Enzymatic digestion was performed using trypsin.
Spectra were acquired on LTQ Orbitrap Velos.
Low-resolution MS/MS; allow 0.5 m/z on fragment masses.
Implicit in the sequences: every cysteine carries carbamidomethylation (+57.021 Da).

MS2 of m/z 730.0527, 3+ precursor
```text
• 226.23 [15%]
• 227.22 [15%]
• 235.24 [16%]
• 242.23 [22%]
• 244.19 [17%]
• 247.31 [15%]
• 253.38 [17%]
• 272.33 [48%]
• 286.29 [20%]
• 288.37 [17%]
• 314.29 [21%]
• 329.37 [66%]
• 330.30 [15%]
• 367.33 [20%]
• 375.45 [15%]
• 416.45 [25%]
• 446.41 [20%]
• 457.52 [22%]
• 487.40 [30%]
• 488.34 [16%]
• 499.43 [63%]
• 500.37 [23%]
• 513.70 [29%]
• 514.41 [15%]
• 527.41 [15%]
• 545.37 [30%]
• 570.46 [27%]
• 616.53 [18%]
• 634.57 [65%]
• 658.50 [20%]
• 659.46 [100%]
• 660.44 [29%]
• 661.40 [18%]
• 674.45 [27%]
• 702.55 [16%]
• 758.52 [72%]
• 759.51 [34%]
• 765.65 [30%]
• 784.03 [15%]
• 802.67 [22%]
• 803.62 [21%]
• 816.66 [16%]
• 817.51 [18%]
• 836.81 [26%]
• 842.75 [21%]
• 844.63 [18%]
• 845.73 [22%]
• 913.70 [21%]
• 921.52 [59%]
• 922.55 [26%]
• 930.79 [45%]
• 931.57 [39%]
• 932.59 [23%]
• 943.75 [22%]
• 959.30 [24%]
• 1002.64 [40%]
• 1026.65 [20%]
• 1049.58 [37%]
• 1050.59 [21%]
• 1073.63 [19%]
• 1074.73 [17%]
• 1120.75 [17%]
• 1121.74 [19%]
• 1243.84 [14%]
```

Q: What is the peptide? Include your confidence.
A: AIAHPHSQALLQYVCGLGPR (0.99)

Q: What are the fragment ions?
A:
| m/z | ion |
|---|---|
| 272.33 | y2 |
| 329.37 | y3 |
| 499.43 | y5 |
| 659.46 | y6 |
| 758.52 | y7 |
| 921.52 | y8 |
| 1049.58 | y9 |
| 1002.64 | y18++ |
| 314.29 | b6++ |
| 913.70 | b9 |
| 457.52 | b9++ |
| 1026.65 | b10 |
| 570.46 | b11++ |
| 634.57 | b12++ |
| 765.65 | b14++ |
| 845.73 | b15++ |
| 930.79 | b17++ |
| 959.30 | b18++ |
| 1121.74 | b11-H2O |
| 500.37 | y5 iso1 |
| 660.44 | y6 iso1 |
| 759.51 | y7 iso1 |
| 922.55 | y8 iso1 |
| 1050.59 | y9 iso1 |

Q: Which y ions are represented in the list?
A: y2, y3, y5, y6, y7, y8, y9 and y18.

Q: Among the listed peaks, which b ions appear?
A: b6, b9, b10, b11, b12, b14, b15, b17 and b18.

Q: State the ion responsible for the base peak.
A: The signal at m/z 659.46 is annotated y6: the last 6 residues (CGLGPR), charge 1+.